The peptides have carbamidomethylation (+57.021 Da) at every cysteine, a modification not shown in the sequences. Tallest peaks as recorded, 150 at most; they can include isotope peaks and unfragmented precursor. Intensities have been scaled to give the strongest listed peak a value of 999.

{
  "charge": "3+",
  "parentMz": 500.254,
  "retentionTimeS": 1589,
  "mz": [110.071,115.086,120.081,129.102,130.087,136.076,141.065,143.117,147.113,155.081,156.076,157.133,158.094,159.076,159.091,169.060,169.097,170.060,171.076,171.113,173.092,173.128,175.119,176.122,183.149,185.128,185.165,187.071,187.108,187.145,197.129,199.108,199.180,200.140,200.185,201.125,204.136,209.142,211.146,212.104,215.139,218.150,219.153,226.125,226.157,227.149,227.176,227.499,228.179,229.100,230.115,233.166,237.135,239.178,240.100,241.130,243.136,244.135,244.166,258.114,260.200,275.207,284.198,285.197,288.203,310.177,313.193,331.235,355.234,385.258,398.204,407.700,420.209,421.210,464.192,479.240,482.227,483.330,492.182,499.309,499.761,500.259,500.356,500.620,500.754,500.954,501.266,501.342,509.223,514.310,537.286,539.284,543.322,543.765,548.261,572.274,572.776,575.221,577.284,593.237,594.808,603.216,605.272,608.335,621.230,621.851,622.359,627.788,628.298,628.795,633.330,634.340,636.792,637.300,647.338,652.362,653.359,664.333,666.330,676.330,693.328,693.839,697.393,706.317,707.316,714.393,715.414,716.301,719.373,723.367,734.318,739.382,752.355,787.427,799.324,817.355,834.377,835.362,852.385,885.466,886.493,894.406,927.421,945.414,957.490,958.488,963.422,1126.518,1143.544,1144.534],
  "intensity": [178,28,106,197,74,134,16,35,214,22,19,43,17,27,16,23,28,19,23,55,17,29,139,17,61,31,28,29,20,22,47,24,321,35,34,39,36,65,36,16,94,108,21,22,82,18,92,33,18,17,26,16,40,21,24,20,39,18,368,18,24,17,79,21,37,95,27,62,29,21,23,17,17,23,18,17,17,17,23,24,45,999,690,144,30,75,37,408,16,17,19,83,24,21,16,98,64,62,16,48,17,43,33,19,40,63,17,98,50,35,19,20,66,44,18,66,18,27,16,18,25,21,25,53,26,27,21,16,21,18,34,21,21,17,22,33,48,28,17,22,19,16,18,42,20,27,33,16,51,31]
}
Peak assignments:
147.113 → y1 +K
310.177 → y2 +Y
539.284 → y4 +TQ
652.362 → y5 +L
957.490 → y8 +D(-18.01)AH
479.240 → y8^2+
543.765 → y9^2+ +E
1143.544 → y10 +G
572.274 → y10^2+
636.792 → y11^2+ +E
693.328 → y12^2+ +L
227.176 → b2 +LL
129.102 → y1-H2O
130.087 → y1-NH3
421.210 → y3-NH3
1126.518 → y10-NH3
627.788 → y11-H2O^2+
199.180 → a2
500.259 → precursor^3+
110.071 → imm(H)
136.076 → imm(Y)
200.185 → a2 iso1
228.179 → b2 iso1
572.776 → y10^2+ iso1
Proposed sequence: LLEGED(-18.01)AHLTQYK, 70% or LLEGE(-18.01)DAHLTQYK, 15% or none of these, 15%
These differ only in where the modification sits.
Observed mass: 1497.740 Da

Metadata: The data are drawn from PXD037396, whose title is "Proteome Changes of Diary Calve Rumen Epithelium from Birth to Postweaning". Material from Bos taurus was analysed. Sample details: strain: Holstein; material: rumen epithelium. Proteins were cut into peptides with trypsin. Spectra were acquired by HCD fragmentation; the instrument was Q Exactive HF.